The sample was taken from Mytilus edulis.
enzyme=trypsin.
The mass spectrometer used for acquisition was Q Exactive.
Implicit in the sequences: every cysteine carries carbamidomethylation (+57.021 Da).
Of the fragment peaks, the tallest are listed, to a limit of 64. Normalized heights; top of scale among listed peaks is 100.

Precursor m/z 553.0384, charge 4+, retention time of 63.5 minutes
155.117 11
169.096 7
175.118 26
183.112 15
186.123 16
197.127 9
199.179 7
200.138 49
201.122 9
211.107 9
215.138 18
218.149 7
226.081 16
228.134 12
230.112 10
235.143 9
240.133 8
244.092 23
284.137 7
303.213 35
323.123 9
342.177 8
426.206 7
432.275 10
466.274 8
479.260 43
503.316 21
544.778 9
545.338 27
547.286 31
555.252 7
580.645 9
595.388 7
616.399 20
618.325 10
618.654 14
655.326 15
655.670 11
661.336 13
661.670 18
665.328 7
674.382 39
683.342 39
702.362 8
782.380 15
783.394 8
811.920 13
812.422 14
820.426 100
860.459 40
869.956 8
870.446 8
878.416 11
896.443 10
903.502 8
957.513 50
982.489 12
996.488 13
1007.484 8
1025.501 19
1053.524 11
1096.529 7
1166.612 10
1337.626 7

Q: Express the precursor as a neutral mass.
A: 2208.124 Da, the result of (m/z minus 1.00728) times 4.

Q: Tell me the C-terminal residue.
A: Residue: arginine (R).

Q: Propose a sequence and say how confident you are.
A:
* NLENVPGRDEKPWELEKR - 0.99

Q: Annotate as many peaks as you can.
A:
  175.118 y(1)+
  197.127 VP internal
  200.138 a(2)+
  211.107 b(2)-NH3+
  226.081 EN-H2O internal
  228.134 b(2)+
  244.092 EN internal
  284.137 PW internal
  303.213 y(2)+
  426.206 PGRD internal
  479.260 y(7)++
  545.338 y(4)+
  547.286 y(13)+++
  555.252 PGRDE internal
  618.325 y(15)+++
  618.654 y(15)+++ isotope
  661.336 y(16)+++
  661.670 y(16)+++ isotope
  674.382 y(5)+
  683.342 PGRDEK internal
  811.920 y(13)-NH3++
  812.422 y(13)-NH3++ isotope
  820.426 y(13)++
  860.459 y(6)+
  869.956 y(14)++
  957.513 y(7)+
  982.489 y(16)-H2O++

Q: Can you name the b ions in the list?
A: b2.